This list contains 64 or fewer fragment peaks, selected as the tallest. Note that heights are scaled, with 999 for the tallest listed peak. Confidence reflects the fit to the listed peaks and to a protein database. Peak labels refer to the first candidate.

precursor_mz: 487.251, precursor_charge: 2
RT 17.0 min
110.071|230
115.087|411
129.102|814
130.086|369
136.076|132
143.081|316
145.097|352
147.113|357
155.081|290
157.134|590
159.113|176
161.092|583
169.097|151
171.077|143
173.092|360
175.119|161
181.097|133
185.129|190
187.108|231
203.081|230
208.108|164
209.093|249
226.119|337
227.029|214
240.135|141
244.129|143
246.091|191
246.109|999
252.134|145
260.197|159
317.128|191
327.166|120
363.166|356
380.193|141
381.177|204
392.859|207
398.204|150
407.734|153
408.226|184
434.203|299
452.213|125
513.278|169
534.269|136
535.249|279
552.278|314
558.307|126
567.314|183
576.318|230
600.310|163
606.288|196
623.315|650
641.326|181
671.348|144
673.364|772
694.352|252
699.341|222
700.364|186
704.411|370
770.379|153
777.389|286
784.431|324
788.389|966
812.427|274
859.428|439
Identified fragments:
ion	m/z
y2 +AA	161.092
b2 +QP	226.119
b4 +AT	398.204
b7 +ATA	641.326
y2-H2O	143.081
y3-H2O	244.129
b2-H2O	208.108
b2-NH3	209.093
b4-H2O	380.193
b4-NH3	381.177
b5-NH3	452.213
b6-H2O	552.278
b7-H2O	623.315
b8-H2O	694.352
Suggested sequence: QPATATAATAA
Match probability: 0.90
PTMs: none
Molecular formula: C40H68N12O16
Monoisotopic mass: 972.4876 Da
Share of listed intensity explained: 21%
Taxon: Homo sapiens
Measured neutral mass: 972.487 Da
Probable second peptide in the scan: LADSRTPAAA/2 at m/z 486.76, with b2 185.129, y7 673.364, y8 788.389, b8 812.427, y9 859.428

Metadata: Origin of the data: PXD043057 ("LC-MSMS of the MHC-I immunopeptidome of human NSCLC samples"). In terms of species, the sample is from Homo sapiens. Sample details: material: lung tumor tissue; clinical group: non-small cell lung carcinoma; extract: MHC class I immunoprecipitation (W6/32), eluted peptides. Protease treatment was omitted before the peptides were measured. The mass spectrometer used for acquisition was orbitrap.